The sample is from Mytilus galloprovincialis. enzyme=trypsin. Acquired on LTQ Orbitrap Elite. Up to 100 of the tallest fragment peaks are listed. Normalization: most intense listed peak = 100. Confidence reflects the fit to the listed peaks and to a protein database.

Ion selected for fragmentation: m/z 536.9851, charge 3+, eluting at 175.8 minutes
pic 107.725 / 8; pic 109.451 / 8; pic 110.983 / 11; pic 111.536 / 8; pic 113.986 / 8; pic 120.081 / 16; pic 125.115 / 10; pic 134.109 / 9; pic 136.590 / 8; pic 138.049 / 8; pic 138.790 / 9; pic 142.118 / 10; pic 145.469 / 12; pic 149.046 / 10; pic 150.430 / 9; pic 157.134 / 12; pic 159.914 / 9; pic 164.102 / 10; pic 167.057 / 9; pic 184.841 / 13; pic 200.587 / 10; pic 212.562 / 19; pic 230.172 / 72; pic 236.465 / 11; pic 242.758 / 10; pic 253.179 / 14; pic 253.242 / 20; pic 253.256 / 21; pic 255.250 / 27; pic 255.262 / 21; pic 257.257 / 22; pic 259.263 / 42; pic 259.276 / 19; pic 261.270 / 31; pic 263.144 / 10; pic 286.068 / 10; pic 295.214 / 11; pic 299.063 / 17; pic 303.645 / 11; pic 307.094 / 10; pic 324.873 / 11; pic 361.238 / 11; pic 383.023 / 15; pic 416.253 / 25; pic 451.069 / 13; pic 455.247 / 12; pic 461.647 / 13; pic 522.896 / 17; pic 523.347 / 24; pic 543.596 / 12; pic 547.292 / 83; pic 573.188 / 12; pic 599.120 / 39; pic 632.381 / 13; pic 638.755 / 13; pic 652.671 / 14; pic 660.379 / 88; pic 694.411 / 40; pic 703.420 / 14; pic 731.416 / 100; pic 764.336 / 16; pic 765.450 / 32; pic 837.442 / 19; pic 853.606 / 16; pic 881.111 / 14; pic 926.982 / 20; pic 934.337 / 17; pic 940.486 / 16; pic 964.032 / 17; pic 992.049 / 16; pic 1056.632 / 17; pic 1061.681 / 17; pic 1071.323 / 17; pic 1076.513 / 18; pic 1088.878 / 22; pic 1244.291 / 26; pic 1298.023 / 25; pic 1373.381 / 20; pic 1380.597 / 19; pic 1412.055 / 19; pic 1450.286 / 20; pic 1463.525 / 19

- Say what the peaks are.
  523.347 is y2 +K(tmt)F, 694.411 is y4 +GN, 765.450 is y5 +A, 416.253 is b1 +(tmt)-W, 547.292 is b2 +M, 660.379 is b3 +L, 731.416 is b4 +A, 632.381 is a3, 703.420 is a4, 120.081 is F immonium, 230.172 is intact tag

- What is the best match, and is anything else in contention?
  - (tmt)-WMLALAGNK(tmt)F (prob. 99%)

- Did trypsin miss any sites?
  Uncut after K9; total 1.

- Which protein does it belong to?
  Dehydrogenase/reductase SDR family member 1 (MGAL_10B080581, A0A8B6BVJ9), residues 319 to 328; it is shared, with other genes numbering 1.

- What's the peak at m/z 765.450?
  The identity of the m/z 765.450 peak is y5: the last 5 residues (AGNKF), charge 1+.

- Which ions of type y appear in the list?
  y2, y4 and y5.